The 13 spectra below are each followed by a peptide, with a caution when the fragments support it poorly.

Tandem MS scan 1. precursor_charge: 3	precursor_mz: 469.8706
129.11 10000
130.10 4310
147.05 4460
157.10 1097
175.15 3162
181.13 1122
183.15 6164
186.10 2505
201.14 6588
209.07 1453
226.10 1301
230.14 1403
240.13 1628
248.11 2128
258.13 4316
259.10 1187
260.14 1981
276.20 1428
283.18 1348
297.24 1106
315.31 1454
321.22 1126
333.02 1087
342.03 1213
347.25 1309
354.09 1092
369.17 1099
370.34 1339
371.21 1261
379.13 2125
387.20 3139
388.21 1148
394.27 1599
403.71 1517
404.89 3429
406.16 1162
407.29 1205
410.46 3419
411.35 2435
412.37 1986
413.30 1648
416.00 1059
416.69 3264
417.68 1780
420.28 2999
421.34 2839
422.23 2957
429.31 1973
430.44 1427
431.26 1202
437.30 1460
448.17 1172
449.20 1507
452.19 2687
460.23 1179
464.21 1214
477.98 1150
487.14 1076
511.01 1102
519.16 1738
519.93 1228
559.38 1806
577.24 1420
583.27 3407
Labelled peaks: none
Best candidate: unidentified
Neutral mass: 1406.590 Da

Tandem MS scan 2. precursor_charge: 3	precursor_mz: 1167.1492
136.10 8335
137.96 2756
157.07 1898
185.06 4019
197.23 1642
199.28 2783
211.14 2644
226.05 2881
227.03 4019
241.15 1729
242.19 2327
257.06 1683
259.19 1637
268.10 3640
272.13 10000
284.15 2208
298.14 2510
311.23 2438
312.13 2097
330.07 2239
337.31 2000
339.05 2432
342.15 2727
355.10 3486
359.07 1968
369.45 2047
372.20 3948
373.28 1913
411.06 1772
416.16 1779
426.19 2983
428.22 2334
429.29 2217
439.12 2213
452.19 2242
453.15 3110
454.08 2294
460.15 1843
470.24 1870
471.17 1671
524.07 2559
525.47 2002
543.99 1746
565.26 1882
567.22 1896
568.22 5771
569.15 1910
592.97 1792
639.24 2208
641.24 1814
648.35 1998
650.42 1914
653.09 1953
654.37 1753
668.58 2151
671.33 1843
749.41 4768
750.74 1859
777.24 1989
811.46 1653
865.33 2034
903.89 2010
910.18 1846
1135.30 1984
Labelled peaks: none
Best candidate: not identified
Neutral mass: 3498.426 Da

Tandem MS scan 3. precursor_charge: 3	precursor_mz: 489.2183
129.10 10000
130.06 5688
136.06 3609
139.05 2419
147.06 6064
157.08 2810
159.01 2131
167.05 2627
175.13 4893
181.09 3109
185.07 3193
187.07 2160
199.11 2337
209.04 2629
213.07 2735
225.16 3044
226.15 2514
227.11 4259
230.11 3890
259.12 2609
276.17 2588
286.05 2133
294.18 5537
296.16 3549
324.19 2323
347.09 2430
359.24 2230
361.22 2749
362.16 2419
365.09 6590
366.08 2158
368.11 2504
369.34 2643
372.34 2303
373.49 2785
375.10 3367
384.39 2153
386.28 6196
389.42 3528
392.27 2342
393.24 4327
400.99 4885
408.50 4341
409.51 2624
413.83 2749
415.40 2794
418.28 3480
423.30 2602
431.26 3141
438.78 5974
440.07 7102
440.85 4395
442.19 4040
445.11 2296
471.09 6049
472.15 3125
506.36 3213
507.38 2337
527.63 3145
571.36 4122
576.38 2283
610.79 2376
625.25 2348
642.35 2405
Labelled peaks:
147.06  y1
294.18  y2
393.24  y3
506.36  y4
415.40  y7^2
431.26  b7^2
129.10  y1-H2O
276.17  y2-H2O
Best candidate: EDS[Phospho]PQSHVLVM[Oxidation]K (confidence 0.90); else EDSPQS[Phospho]HVLVM[Oxidation]K (confidence 0.10)
Too few site-determining ions to place the modification firmly.
Mass error: +0.7 ppm
Neutral mass: 1464.633 Da

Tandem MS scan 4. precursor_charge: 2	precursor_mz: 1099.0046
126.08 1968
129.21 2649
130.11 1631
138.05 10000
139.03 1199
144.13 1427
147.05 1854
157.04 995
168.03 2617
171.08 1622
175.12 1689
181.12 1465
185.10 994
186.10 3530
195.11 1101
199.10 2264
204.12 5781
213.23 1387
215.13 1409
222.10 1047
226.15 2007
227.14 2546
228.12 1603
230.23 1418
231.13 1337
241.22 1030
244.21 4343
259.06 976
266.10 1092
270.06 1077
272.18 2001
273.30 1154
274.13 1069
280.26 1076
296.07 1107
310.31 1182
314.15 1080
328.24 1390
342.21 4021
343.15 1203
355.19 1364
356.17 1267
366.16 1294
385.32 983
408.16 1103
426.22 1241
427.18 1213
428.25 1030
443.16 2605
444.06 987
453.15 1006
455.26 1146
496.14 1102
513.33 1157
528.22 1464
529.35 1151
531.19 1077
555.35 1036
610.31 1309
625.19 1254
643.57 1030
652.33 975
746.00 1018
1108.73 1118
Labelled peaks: none
Best candidate: no reliable match
Neutral mass: 2195.995 Da

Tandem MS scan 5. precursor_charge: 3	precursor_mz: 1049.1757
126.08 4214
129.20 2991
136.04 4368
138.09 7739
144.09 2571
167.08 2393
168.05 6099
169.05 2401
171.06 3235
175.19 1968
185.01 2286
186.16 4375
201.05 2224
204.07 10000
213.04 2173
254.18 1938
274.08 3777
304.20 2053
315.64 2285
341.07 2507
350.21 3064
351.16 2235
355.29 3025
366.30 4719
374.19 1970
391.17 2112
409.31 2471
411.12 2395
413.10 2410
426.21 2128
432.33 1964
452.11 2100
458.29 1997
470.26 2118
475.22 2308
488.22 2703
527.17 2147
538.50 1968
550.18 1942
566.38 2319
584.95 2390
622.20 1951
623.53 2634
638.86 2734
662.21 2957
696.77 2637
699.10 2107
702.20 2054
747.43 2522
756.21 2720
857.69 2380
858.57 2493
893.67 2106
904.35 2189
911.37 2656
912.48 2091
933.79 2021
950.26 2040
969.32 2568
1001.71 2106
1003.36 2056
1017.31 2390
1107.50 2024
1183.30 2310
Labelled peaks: none
Best candidate: unknown
Neutral mass: 3144.505 Da

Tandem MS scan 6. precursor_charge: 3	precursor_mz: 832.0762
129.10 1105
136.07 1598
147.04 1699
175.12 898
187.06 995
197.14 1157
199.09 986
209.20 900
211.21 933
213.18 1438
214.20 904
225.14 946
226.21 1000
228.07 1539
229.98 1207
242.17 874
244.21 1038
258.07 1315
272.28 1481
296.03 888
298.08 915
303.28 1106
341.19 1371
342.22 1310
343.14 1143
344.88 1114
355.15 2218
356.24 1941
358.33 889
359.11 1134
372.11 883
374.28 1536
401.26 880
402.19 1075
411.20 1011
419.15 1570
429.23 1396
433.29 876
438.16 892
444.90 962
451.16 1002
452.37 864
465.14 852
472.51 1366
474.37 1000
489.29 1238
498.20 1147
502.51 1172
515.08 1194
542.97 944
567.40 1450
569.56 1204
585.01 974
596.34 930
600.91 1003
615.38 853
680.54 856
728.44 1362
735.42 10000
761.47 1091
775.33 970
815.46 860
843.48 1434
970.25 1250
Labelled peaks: none
Best candidate: no peptide assigned
Neutral mass: 2493.207 Da

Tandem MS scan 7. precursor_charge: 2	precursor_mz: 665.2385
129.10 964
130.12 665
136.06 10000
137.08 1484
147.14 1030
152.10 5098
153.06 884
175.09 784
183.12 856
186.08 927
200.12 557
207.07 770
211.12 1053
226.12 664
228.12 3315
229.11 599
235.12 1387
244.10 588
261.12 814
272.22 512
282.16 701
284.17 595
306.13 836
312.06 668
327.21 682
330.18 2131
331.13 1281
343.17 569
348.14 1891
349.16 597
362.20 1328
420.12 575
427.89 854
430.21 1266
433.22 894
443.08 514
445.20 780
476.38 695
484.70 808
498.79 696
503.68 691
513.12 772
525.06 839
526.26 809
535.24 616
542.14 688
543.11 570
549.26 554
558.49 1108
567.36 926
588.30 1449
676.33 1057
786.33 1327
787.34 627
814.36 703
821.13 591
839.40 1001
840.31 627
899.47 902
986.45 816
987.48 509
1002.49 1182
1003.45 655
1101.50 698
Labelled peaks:
147.14  y1
235.12  b2
348.14  b3
129.10  y1-H2O
244.10  y2-H2O
430.21  y4-H2O
588.30  y6-H3PO4
330.18  b3-H2O
207.07  a2
Best candidate: M[Oxidation]SIS[Phospho]EGT[Phospho]VSDK (confidence 0.65); else M[Oxidation]SIS[Phospho]EGTVS[Phospho]DK (confidence 0.30)
Too few site-determining ions to place the modification firmly.
Neutral mass: 1328.462 Da

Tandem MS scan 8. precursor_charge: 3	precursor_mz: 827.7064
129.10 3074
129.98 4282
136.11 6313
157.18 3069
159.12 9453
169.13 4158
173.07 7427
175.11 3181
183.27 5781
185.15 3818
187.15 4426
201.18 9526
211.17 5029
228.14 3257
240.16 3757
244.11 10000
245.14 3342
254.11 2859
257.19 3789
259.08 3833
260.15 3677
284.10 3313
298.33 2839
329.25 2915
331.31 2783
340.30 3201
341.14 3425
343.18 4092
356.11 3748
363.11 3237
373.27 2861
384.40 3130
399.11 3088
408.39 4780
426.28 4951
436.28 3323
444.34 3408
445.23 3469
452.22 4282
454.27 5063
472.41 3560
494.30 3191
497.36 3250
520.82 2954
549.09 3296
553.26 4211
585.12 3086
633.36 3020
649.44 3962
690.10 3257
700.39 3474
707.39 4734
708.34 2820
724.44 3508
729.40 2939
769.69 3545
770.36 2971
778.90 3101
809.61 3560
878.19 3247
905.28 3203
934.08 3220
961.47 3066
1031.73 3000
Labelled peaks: none
Best candidate: no peptide assigned
Neutral mass: 2480.097 Da

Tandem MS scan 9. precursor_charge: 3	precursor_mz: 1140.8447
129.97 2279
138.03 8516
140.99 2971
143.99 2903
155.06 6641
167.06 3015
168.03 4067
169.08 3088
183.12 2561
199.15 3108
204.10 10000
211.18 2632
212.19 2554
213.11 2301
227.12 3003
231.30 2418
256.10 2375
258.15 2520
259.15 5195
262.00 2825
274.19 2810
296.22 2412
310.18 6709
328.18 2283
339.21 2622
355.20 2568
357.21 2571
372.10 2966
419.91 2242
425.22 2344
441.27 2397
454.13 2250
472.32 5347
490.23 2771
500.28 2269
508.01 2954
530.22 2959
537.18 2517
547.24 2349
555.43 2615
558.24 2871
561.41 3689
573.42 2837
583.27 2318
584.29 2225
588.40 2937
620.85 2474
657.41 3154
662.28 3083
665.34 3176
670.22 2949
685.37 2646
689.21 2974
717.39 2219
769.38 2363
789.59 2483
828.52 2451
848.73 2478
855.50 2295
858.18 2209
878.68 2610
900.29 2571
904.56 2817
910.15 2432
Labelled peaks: none
Best candidate: unidentified
Neutral mass: 3419.512 Da

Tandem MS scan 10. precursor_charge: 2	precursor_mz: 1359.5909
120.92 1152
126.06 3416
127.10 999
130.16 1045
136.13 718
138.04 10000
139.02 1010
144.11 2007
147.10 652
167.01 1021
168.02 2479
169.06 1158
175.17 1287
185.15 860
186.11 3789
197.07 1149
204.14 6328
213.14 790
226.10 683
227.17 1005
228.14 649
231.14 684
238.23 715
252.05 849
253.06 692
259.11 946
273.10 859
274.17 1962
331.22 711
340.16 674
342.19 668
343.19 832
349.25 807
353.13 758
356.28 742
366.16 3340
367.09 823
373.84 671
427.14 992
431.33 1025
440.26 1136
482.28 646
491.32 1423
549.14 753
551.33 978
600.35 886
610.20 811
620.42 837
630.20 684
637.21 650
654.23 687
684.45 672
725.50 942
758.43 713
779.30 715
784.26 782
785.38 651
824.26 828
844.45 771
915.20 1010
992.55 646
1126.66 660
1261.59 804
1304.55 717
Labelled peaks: none
Best candidate: none found
Neutral mass: 2717.167 Da

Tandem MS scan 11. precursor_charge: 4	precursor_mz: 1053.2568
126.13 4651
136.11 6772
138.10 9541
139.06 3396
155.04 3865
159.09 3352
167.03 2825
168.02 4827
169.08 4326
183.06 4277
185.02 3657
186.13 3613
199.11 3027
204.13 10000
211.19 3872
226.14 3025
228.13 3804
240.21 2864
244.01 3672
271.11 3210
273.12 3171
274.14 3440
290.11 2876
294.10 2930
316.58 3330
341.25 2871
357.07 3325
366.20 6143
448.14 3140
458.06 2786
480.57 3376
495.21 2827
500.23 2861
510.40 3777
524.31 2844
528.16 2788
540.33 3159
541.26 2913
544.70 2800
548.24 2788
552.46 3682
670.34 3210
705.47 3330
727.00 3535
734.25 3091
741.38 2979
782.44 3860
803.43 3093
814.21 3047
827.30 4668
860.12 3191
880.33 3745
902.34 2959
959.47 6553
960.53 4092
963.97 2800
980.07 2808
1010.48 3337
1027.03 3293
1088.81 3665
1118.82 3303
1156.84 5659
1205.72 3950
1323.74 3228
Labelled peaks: none
Best candidate: unidentified
Neutral mass: 4208.998 Da

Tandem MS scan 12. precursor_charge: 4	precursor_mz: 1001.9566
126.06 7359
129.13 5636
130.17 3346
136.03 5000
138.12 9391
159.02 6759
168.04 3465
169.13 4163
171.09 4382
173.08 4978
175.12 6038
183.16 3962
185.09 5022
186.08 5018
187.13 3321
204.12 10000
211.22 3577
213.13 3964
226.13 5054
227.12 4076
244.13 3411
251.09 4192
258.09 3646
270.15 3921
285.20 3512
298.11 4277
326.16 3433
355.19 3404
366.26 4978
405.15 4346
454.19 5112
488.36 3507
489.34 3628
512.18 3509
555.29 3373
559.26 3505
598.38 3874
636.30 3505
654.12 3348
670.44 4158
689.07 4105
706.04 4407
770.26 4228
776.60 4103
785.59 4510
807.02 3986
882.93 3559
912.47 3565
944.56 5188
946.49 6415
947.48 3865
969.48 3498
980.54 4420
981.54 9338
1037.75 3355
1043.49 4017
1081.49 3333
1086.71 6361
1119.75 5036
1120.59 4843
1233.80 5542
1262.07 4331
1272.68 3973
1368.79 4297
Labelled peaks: none
Best candidate: not identified
Neutral mass: 4003.797 Da

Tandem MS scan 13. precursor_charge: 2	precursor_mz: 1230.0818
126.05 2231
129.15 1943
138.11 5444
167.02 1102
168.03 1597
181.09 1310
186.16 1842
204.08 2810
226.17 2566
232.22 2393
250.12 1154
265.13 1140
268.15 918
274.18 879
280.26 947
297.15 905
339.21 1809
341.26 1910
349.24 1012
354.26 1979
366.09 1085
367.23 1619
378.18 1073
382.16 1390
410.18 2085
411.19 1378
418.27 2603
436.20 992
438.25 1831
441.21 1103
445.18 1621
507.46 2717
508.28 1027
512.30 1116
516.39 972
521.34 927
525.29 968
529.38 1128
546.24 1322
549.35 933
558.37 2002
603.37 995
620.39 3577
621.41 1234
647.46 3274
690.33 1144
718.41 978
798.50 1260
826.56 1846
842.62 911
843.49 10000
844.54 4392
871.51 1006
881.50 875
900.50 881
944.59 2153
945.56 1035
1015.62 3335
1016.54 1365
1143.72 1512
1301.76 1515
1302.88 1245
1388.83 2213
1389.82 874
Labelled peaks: none
Best candidate: unknown
Neutral mass: 2458.149 Da

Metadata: The specimen is from Mus musculus. Spectra were acquired on Orbitrap Fusion Lumos. Expect fragment mass errors of up to 0.5 m/z.